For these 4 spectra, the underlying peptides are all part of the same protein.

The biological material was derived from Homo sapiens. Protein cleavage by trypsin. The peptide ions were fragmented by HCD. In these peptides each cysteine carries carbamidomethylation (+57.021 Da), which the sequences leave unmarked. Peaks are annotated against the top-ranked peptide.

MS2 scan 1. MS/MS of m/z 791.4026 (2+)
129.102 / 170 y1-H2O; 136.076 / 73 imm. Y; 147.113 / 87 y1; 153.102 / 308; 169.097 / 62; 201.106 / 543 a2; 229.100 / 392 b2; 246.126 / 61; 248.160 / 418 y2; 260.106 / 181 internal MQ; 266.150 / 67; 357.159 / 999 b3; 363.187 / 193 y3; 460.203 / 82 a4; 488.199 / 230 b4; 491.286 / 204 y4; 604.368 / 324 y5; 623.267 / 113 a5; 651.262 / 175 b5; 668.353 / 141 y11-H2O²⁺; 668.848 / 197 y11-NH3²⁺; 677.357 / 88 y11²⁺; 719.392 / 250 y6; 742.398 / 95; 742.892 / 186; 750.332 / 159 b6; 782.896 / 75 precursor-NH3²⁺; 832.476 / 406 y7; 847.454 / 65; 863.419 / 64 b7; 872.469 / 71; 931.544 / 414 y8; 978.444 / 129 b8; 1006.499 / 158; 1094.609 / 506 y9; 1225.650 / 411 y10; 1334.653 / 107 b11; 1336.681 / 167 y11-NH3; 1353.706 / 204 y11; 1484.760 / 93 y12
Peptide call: PMQMYVLDIKDTK
Conf.: almost certain

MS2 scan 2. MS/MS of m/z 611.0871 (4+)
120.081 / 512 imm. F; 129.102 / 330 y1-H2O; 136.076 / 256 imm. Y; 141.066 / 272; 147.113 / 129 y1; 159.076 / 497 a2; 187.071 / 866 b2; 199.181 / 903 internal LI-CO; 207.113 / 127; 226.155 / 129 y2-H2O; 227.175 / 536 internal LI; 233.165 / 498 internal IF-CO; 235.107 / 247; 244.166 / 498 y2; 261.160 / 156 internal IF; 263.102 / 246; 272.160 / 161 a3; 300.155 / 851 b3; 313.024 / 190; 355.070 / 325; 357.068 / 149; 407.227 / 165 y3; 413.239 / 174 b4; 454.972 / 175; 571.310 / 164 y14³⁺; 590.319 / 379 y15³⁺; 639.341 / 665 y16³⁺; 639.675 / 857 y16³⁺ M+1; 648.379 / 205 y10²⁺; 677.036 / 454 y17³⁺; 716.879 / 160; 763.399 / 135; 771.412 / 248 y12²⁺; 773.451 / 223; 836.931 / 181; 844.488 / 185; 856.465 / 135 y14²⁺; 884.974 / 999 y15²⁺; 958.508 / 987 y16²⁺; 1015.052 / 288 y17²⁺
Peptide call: GELIIFGGLMDKKQNVKYYPK
Conf.: almost certain

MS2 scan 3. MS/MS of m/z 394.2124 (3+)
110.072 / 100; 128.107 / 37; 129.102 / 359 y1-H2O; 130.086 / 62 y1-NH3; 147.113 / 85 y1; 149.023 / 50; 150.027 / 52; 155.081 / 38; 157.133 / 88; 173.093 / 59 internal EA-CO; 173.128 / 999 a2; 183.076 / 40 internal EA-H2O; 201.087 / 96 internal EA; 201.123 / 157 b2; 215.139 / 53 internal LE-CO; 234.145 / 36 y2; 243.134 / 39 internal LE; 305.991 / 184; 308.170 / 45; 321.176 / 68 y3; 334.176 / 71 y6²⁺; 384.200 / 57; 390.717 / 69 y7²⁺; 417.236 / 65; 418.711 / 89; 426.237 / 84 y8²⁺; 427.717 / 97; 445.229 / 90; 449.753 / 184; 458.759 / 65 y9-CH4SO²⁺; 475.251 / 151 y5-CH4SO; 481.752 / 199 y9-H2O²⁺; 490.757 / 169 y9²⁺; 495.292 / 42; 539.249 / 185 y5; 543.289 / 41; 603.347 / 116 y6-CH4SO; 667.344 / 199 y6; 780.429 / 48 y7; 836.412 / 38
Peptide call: SLEAIKAM[+15.9949]SSK
Conf.: almost certain

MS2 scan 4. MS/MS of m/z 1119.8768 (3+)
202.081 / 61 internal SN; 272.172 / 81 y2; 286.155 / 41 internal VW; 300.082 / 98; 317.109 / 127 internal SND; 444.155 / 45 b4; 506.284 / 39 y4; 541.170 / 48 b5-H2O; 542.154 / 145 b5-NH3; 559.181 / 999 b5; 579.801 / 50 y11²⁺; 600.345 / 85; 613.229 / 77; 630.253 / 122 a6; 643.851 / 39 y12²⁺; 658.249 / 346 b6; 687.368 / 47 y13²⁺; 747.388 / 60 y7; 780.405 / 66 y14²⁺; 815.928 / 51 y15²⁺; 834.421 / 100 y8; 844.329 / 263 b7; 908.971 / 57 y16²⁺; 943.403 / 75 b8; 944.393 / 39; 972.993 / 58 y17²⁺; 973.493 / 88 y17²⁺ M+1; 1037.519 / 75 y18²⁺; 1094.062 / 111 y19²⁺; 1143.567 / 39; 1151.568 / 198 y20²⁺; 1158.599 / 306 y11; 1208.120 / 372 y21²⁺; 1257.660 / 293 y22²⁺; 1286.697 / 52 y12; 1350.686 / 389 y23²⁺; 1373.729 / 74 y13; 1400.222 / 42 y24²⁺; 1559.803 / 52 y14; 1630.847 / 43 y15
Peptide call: [-17.0265]-QMSNDVWVLDLEQWAWSKPNISGPSPHPR
Conf.: almost certain

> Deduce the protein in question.
F-box only protein 42 (FBXO42, Q6P3S6).

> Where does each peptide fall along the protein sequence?
QMSNDVWVLDLEQWAWSKPNISGPSPHPR (255-283), SLEAIKAMSSK (559-569), PMQMYVLDIKDTK (643-655), GELIIFGGLMDKKQNVKYYPK (686-706).

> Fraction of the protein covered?
Coverage = 74/717 residues = 10%.